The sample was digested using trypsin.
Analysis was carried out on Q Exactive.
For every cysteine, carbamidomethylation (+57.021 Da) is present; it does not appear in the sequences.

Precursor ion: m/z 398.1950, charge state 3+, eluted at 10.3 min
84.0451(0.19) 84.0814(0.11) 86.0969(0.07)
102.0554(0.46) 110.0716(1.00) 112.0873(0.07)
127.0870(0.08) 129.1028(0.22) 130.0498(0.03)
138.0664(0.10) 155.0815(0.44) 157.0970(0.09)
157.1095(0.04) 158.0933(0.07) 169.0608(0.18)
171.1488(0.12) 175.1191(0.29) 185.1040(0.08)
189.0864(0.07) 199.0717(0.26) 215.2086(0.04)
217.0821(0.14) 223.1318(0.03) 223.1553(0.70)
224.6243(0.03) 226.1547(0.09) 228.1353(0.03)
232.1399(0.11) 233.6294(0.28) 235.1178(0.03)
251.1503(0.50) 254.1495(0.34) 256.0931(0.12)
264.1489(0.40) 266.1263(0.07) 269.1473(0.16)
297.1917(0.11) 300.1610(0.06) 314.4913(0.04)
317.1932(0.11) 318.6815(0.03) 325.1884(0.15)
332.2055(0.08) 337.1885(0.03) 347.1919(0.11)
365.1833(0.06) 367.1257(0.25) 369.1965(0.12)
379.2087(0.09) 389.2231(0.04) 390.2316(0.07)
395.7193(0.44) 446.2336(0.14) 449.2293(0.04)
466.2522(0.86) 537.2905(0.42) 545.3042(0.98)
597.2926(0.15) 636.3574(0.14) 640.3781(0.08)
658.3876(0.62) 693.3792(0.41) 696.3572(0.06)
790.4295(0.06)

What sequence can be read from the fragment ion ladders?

The precursor ion at m/z 398.1950 carries charge 3+, so its neutral mass is 1191.563 Da.

Beginning at water plus a proton (19.018), read the y ions from the C-terminus:
y1 175.1191: +156.1013 = R
y2 232.1399: +57.0208 = G
y3 369.1965: +137.0566 = H
y4 466.2522: +97.0557 = P
y5 537.2905: +71.0383 = A
y6 636.3574: +99.0669 = V
y7 693.3792: +57.0218 = G
y8 790.4295: +97.0503 = P
Between the last y ion and the whole peptide (MH+): 402.14 = residues not identified by this step

These steps get as far as {402.14}PGVAPHGR, leaving the gaps open.

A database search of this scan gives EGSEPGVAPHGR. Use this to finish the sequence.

Gap 402.14 -> EGSE (402.139)
The peptide's calculated mass is 1191.563 Da.

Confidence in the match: firm
Matched peaks:
immonium E-18: 84.0451
a1: 102.0554
immonium H: 110.0716
immonium R-17: 112.0873
int PG-28: 127.0870
int GV-28: 129.1028
int PG: 155.0815
int GV: 157.0970
y1-18: 157.1095
y1-17: 158.0933
b2-18: 169.0608
y1: 175.1191
y3^2: 185.1040
int SE-28: 189.0864
int SE-18: 199.0717
int SE: 217.0821
int GVA: 228.1353
y2: 232.1399
y4^2: 233.6294
int PH: 235.1178
int PGV: 254.1495
b3-18: 256.0931
y5^2: 269.1473
y6^2: 318.6815
int PGVA: 325.1884
y7^2: 347.1919
y3: 369.1965
y8^2: 395.7193
y4-17: 449.2293
y4: 466.2522
y5: 537.2905
y6: 636.3574
y7: 693.3792
y8: 790.4295
Probable second peptide in the scan: HLVEAAR/2 at m/z 398.23, with b2 251.1503, y3 317.1932, y4 446.2336, y5 545.3042, y6 658.3876